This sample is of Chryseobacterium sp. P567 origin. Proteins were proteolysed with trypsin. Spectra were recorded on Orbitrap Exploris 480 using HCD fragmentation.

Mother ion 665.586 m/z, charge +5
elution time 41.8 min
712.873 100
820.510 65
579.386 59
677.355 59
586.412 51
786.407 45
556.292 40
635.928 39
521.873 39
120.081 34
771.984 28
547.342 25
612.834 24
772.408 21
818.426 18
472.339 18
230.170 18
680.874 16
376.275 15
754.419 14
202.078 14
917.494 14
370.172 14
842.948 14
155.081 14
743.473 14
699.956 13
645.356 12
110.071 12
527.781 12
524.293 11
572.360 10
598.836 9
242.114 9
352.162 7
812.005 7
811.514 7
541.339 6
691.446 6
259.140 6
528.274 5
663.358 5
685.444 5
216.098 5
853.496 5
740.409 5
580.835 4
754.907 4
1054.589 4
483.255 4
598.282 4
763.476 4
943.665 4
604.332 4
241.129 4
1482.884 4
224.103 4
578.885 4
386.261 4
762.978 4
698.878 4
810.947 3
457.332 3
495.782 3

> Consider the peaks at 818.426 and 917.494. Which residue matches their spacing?
Peak-to-peak difference 99.068; matches valine (V), residue mass 99.068.

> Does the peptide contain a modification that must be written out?
Yes, it is modified: a TMT 6/10/11-plex tag on the N-terminus, oxidation on M3, a TMT 6/10/11-plex tag on K22 and a TMT 6/10/11-plex tag on K25.

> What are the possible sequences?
{"(+229.16)-GGM(+15.99)IVDVHGIEAFLPGSQIDVK(+229.16)PIK(+229.16)": "99%"}

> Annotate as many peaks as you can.
b(12)^2+ (712.873); y(11)^2+ (820.510); y(6)^2+ (579.386); b(11)^2+ (677.355); y(3) (586.412); b(13)^2+ (786.407); b(9)^2+ (556.292); y(7)^2+ (635.928); y(5)^2+ (521.873); imm F (120.081); y(10)^2+ (771.984); y(11)^3+ (547.342); b(10)^2+ (612.834); b(6) (818.426); y(4)^2+ (472.339); whole tag (230.170); y(1) (376.275); b(7) (917.494); internal PGSQ (370.172); b(14)^2+ (842.948); internal PG (155.081); y(9)^2+ (743.473); y(8)^2+ (699.956); imm H (110.071); b(8)^2+ (527.781); internal DVK(+229.16) (572.360); internal PGS (242.114); internal DVH (352.162); y(8)-17^2+ (691.446); internal IDVK(+229.16) (685.444); internal SQ (216.098); b(7)-64 (853.496); internal PGSQI (483.255); internal PGSQID (598.282); y(10)-17^2+ (763.476); y(4) (943.665); b(4) (604.332); internal PGS-18 (224.103); y(10)-18^2+ (762.978); internal VK(+229.16) (457.332)

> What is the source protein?
Small ribosomal subunit protein bS1 (EG352_22115, A0A1Z3VXW2, Chryseobacterium indologenes), residues 149 to 173; number of other genes with the same peptide: 3.

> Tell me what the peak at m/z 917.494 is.
m/z 917.494 is due to b(7), that is, the first 7 residues (GGMIVDV), charge 1+.